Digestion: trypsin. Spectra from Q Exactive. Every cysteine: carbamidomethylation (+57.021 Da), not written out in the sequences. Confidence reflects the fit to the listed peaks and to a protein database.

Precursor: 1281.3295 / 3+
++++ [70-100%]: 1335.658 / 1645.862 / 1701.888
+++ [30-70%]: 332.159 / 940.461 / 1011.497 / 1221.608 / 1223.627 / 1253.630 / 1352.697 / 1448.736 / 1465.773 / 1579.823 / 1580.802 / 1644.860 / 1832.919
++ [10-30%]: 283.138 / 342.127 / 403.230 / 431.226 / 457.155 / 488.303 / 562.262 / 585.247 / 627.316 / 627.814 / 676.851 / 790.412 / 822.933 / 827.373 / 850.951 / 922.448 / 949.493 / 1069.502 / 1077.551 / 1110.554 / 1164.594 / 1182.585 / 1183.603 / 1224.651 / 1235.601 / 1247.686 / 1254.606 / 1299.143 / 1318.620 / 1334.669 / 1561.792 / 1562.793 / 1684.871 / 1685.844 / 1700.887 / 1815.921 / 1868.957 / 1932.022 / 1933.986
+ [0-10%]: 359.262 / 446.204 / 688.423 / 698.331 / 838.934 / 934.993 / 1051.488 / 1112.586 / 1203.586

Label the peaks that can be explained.
y(3) +IVK 359.262; y(4) +E 488.303; y(6) +SL 688.423; y(8) +CT 949.493; y(9) +Q 1077.551; y(10) +S 1164.594; y(11) +G 1221.608; y(12) +N 1335.658; y(13) +I 1448.736; y(15) +PV 1644.860; y(15)++ 822.933; y(16) +G 1701.888; y(17) +M 1832.919; y(18) +V 1932.022; b(7) 827.373; b(8) +I 940.461; b(9) +E 1069.502; b(10) +L 1182.585; b(11) +A 1253.630; b(11)++ 627.316; b(12) +V 1352.697; b(12)++ 676.851; b(13) +I 1465.773; b(14) +N 1579.823; b(14)++ 790.412; b(15)++ +P 838.934; y(11)-H2O 1203.586; y(12)-NH3 1318.620; y(16)-NH3 1684.871; y(17)-NH3 1815.921; y(31)-NH3++ 1685.844; b(8)-H2O 922.448; b(9)-H2O 1051.488; b(11)-H2O 1235.601; b(12)-H2O 1334.669; b(14)-H2O 1561.792; b(14)-NH3 1562.793; int. NPA 283.138; int. PAY 332.159; int. PDE 342.127; int. PAYV 431.226; int. NPAY 446.204; int. PDED 457.155; int. PDEDK 585.247; int. PDEDKI 698.331; b(11)++ iso1 627.814; y(15) iso1 1645.862

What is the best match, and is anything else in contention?
1. ELPDEDKIELAVINPAYVMGPVINGSQCTSLEIVK (prob. 0.99)

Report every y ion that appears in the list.
y3, y4, y6, y8, y9, y10, y11, y12, y13, y15, y16, y17 and y18.

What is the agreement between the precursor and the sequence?
The calculated m/z is 1281.3249, so the error is +3.6 ppm.

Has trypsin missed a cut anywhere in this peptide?
The peptide has 1, after K7.